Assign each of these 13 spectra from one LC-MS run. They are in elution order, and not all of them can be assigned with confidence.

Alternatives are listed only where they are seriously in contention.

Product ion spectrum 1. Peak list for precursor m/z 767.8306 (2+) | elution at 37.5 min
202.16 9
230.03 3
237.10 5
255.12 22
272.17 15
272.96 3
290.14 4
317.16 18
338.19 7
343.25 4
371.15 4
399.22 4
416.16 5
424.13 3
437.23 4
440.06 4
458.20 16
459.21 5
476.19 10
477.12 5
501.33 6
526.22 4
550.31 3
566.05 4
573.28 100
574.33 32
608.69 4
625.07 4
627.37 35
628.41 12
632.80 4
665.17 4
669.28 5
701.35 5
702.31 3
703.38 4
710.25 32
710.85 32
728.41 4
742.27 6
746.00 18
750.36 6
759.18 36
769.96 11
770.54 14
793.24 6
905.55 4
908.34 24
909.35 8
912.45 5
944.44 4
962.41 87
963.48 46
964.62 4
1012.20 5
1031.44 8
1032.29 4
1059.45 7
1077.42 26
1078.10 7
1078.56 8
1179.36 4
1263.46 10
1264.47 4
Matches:
- DRWN[+0.9840]GYDTSTYR (confident)
Modifications: deamidation on N4; Precursor error: -1.2 ppm; Bonds covered: 8 of 11; Order not shown by the fragments: G5-Y6, S9-T10, Y11-R12
Ions assigned: 338.19 = y2, 526.22 = y4, 627.37 = y5, 742.27 = y6, 962.41 = y8, 1077.42 = y9, 1263.46 = y10, 710.25 = y11^2, 272.17 = b2, 458.20 = b3, 573.28 = b4, 793.24 = b6, 908.34 = b7, 944.44 = y8-18, 1059.45 = y9-18, 255.12 = b2-17, 759.18 = prec-18^2, 459.21 = b3 isotope, 574.33 = b4 isotope, 628.41 = y5 isotope, 909.35 = b7 isotope, 963.48 = y8 isotope, 1264.47 = y10 isotope

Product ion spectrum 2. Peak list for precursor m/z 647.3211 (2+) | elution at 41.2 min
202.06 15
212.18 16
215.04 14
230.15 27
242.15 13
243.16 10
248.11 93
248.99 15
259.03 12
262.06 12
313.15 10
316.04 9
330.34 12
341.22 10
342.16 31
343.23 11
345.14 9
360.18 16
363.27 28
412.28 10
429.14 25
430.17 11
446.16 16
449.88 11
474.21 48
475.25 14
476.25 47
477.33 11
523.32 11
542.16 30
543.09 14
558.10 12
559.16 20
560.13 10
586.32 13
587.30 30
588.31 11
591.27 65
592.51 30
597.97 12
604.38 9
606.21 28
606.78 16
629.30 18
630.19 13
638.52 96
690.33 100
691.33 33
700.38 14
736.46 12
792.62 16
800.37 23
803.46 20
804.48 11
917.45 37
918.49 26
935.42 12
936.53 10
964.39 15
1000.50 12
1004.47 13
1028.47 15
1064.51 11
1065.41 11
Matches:
- QTM[+15.9949]NIVDLDTK (confident)
Modifications: oxidation on M3; Precursor error: -0.4 ppm; Bonds covered: 8 of 10; From protein: Small ribosomal subunit protein eS19x (RPS19C, Q9FNP8); Order not shown by the fragments: Q1-T2, T10-K11
Ions assigned: 248.11 = y2, 363.27 = y3, 476.25 = y4, 591.27 = y5, 690.33 = y6, 803.46 = y7, 917.45 = y8, 1064.51 = y9, 604.38 = b5, 345.14 = y3-18, 360.18 = b3-17, 474.21 = b4-17, 586.32 = b5-18, 800.37 = b7-18, 1028.47 = b9-18, 202.06 = a2, 230.15 = b2 or y2-18, 638.52 = prec-18^2, 475.25 = b4-17 isotope, 477.33 = y4 isotope, 691.33 = y6 isotope, 804.48 = y7 isotope, 918.49 = y8 isotope

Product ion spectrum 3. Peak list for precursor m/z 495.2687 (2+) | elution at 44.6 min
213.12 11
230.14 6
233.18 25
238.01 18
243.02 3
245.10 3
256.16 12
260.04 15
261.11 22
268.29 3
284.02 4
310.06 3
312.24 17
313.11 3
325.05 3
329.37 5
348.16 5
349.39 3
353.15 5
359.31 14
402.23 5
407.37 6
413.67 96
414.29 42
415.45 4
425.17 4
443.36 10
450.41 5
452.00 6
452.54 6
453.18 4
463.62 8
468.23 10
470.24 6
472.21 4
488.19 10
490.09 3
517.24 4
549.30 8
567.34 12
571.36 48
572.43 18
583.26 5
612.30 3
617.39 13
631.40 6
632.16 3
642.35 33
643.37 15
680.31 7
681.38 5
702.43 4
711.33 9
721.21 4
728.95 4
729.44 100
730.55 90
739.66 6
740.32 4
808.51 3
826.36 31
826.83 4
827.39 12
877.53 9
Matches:
- YPSAPDVLK (confident)
Modifications: none; Precursor error: -0.1 ppm; Bonds covered: 5 of 8; Order not shown by the fragments: P5-D6, V7-K9
Ions assigned: 359.31 = y3, 571.36 = y5, 642.35 = y6, 729.44 = y7, 826.36 = y8, 413.67 = y8^2, 261.11 = b2, 348.16 = b3, 631.40 = b6, 711.33 = y7-18, 808.51 = y8-18, 233.18 = a2, 572.43 = y5 isotope, 643.37 = y6 isotope

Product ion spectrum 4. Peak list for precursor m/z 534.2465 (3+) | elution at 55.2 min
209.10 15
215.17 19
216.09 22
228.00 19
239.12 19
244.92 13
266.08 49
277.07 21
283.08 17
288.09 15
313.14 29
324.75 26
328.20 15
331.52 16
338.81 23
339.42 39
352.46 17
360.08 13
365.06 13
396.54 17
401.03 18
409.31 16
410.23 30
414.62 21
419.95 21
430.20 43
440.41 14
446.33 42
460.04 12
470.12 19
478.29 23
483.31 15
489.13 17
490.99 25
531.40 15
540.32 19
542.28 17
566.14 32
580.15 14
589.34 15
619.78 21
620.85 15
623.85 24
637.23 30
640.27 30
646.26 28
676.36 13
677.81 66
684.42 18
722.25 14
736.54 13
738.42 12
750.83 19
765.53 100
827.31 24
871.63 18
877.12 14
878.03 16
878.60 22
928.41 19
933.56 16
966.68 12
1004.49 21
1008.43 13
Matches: no reliable match

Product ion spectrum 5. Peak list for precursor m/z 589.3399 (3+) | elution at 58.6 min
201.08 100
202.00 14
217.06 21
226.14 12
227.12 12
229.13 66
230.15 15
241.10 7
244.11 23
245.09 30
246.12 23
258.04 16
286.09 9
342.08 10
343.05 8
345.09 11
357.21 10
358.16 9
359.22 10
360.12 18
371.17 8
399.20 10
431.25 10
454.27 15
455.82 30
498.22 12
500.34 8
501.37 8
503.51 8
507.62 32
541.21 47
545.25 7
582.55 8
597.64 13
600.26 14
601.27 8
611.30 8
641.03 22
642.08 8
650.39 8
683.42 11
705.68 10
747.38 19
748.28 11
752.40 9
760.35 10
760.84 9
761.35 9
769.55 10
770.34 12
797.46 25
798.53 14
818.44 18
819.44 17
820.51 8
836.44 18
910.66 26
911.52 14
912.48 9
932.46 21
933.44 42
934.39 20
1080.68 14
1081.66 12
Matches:
- DIQESIGIINTKPKPL (confident)
Modifications: none; Precursor error: -0.4 ppm; Bonds covered: 10 of 15; Order not shown by the fragments: D1-E4, G7-I8, K14-P15
Ions assigned: 357.21 = y3, 454.27 = y4, 582.55 = y5, 683.42 = y6, 797.46 = y7, 910.66 = y8, 455.82 = y8^2, 1080.68 = y10, 541.21 = y10^2, 597.64 = y11^2, 641.03 = y12^2, 818.44 = b15^2, 201.08 = a2, 229.13 = y2 or b2, 705.68 = y13^2 or b13^2, 769.55 = y14^2 or b14^2, 798.53 = y7 isotope, 911.52 = y8 isotope, 1081.66 = y10 isotope

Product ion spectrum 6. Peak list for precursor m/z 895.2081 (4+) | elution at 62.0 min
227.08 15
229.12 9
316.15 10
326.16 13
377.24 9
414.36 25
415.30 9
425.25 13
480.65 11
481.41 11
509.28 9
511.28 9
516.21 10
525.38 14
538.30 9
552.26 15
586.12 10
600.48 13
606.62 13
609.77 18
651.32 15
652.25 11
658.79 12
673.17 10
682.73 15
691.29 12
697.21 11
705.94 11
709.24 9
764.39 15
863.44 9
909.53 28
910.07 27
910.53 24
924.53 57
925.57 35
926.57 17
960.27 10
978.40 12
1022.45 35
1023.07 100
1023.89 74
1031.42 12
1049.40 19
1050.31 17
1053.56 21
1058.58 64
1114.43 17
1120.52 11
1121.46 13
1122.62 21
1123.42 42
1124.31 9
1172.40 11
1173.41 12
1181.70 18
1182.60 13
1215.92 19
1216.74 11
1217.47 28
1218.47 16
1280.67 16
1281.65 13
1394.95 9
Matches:
- SSDSGSTSPTAAVSVEAPEPVEVIVKEPPQSTPAVK (fairly confident)
Modifications: none; Precursor error: -0.4 ppm; Bonds covered: 14 of 35; Order not shown by the fragments: S1-S4, G5-S8, P9-A11, P18-E19, P20-I24, P28-K36
Ions assigned: 924.53 = y9, 1053.56 = y10, 1181.70 = y11, 1280.67 = y12, 909.53 = y17^2, 1023.07 = y19^2, 1058.58 = y20^2, 1122.62 = y21^2, 1172.40 = y22^2, 1215.92 = y23^2, 377.24 = b4, 709.24 = b8, 978.40 = b11, 1049.40 = b12, 229.12 = y2-17, 691.29 = b8-18, 1031.42 = b12-18, 1217.47 = b14-18, 1120.52 = a13, 414.36 = y4 or y8^2, 925.57 = y9 isotope, 1182.60 = y11 isotope, 1218.47 = b14-18 isotope, 1281.65 = y12 isotope

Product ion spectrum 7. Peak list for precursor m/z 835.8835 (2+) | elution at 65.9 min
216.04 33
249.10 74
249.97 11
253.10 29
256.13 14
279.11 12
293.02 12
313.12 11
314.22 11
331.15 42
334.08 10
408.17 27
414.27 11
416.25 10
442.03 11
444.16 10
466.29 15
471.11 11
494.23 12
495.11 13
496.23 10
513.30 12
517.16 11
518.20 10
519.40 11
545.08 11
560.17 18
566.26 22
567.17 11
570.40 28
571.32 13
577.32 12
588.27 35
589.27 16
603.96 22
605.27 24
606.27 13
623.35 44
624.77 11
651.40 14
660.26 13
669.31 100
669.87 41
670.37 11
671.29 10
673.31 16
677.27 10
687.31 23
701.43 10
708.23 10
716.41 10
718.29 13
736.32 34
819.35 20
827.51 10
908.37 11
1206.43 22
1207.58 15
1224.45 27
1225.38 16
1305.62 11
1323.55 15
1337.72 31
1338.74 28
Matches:
- SQDYEIGDGTTGVVVM (confident)
Modifications: none; Precursor error: +1.2 ppm; Bonds covered: 10 of 15; Order not shown by the fragments: S1-Q2, G7-D8, G9-T10, T11-G12, V15-M16
Ions assigned: 249.10 = y2, 605.27 = y6, 216.04 = b2, 331.15 = b3, 494.23 = b4, 623.35 = b5, 736.32 = b6, 908.37 = b8, 1224.45 = b12, 1323.55 = b13, 588.27 = y6-17, 313.12 = b3-18, 718.29 = b6-18, 1206.43 = b12-18, 1305.62 = b13-18, 708.23 = a6, 589.27 = y6-17 isotope, 1207.58 = b12-18 isotope, 1225.38 = b12 isotope

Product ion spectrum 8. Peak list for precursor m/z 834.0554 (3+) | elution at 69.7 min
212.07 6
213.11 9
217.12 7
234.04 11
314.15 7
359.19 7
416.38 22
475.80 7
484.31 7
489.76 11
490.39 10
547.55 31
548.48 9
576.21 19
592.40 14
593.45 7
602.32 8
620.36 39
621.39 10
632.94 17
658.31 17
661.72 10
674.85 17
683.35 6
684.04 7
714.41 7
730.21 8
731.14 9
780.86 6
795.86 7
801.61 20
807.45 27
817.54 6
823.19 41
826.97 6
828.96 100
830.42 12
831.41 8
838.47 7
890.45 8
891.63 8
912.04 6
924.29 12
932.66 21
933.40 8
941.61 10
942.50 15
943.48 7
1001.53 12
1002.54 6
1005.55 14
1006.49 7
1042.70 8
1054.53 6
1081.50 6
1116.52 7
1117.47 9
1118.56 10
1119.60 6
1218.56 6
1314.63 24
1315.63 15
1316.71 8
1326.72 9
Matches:
- IVEGDAEDLPFPTDYADRYVSAG (confident)
Modifications: none; Precursor error: +0.1 ppm; Bonds covered: 8 of 22; Order not shown by the fragments: I1-V2, E3-E7, D8-L9, P10-F11, P12-T13, A16-V20, S21-G23
Ions assigned: 234.04 = y3, 838.47 = y8, 1001.53 = y9, 1116.52 = y10, 1314.63 = y12, 213.11 = b2, 714.41 = b7, 942.50 = b9, 684.04 = b13-18^2, 823.19 = b15-18^2, 314.15 = a3, 943.48 = b9 isotope, 1002.54 = y9 isotope, 1315.63 = y12 isotope

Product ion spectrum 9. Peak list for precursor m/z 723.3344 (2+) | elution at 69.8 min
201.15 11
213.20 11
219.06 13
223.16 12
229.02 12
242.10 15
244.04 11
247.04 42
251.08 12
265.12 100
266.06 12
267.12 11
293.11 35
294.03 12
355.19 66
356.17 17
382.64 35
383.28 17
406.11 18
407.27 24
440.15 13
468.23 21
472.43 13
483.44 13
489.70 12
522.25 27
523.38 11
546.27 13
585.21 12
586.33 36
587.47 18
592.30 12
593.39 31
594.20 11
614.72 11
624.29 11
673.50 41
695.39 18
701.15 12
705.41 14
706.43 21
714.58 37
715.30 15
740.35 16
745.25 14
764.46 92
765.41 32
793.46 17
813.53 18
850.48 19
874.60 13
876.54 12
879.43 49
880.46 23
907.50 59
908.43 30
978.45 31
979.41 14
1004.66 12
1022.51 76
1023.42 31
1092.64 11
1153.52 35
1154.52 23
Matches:
- EYMDGGSLADFLK (confident)
Modifications: none; Precursor error: -0.1 ppm; Bonds covered: 9 of 12; Order not shown by the fragments: E1-Y2, F11-K13
Ions assigned: 407.27 = y3, 522.25 = y4, 593.39 = y5, 706.43 = y6, 793.46 = y7, 850.48 = y8, 907.50 = y9, 1022.51 = y10, 1153.52 = y11, 293.11 = b2, 740.35 = b7, 242.10 = y2-18, 406.11 = b3-18, 265.12 = a2, 714.58 = prec-18^2, 523.38 = y4 isotope, 594.20 = y5 isotope, 908.43 = y9 isotope, 1023.42 = y10 isotope, 1154.52 = y11 isotope

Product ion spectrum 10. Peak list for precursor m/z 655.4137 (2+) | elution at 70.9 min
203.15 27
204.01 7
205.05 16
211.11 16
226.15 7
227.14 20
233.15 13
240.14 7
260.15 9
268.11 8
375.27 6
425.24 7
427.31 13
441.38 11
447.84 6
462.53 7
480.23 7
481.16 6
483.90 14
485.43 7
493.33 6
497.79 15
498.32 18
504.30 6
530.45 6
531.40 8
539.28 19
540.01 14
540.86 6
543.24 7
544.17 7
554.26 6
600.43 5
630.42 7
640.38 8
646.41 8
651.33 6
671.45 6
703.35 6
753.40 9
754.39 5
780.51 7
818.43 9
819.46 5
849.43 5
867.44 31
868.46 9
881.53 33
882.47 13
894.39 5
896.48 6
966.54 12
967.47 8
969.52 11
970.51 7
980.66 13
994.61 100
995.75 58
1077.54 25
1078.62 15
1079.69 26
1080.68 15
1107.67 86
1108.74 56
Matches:
- TTQLRAPLLIIA (fairly confident)
Modifications: none; Precursor error: -0.1 ppm; Bonds covered: 4 of 11; Order not shown by the fragments: T1-R5, P7-L8, I10-A12
Ions assigned: 600.43 = b5, 671.45 = b6, 881.53 = b8, 441.38 = b8^2, 994.61 = b9, 497.79 = b9^2, 427.31 = b4-17, 1079.69 = a10, 203.15 = y2 or b2, 1107.67 = y10 or b10, 646.41 = prec-18^2, 882.47 = b8 isotope, 995.75 = b9 isotope

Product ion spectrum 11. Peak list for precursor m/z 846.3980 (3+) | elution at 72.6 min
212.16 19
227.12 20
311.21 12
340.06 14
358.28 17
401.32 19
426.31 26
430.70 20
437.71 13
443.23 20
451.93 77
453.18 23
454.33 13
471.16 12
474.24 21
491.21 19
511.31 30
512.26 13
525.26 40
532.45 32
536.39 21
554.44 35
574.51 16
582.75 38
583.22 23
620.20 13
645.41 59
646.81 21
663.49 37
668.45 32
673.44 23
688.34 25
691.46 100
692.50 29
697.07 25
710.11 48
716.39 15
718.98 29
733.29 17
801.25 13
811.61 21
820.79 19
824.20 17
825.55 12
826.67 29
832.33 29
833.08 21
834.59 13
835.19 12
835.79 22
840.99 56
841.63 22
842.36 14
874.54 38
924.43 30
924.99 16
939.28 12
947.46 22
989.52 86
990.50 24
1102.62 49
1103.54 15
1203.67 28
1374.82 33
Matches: unknown

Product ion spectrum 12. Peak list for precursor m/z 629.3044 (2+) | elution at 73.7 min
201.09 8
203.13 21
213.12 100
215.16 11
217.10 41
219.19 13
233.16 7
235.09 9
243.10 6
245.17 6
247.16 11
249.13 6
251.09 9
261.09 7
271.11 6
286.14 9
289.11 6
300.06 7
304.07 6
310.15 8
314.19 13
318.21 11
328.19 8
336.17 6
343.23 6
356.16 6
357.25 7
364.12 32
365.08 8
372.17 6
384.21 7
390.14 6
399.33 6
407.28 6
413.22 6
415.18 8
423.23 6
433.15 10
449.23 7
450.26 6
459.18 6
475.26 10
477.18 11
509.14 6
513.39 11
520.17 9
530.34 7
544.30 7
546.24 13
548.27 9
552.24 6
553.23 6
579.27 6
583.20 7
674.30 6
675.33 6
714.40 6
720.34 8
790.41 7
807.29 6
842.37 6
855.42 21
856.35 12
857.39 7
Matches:
- SEFLAGDSFTLA (confident)
Modifications: none; Precursor error: +1.4 ppm; Bonds covered: 7 of 11; Order not shown by the fragments: S1-E2, G6-D7, F9-T10, L11-A12
Ions assigned: 203.13 = y2, 217.10 = b2, 364.12 = b3, 477.18 = b4, 548.27 = b5, 720.34 = b7, 807.29 = b8, 286.14 = y3-18, 433.15 = y4-18, 459.18 = b4-18, 530.34 = b5-18, 336.17 = a3, 449.23 = a4, 365.08 = b3 isotope

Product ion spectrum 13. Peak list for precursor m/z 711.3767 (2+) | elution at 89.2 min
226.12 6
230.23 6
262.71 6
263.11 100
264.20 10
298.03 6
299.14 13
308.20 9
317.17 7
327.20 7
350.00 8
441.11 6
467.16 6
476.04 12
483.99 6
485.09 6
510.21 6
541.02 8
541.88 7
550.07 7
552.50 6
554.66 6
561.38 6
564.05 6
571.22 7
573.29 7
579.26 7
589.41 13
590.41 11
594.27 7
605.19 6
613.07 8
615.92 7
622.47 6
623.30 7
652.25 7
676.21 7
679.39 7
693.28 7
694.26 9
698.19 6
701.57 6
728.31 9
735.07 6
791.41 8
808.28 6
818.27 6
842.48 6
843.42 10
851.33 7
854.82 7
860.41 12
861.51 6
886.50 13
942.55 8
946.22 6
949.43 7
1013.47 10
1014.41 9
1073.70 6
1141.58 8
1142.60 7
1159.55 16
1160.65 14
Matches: unknown

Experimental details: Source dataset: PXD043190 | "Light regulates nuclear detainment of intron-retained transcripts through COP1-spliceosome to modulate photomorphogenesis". Organism(s): Arabidopsis thaliana. Sample conditions: genotype: DCS5 overexpression (YFP tag); treatment: immunoprecipitation bait DCS5 (YFP tag). Digestion of the proteins employed trypsin. How were the spectra acquired? On Orbitrap Fusion, using HCD. Fragment m/z values are accurate only to about 0.5.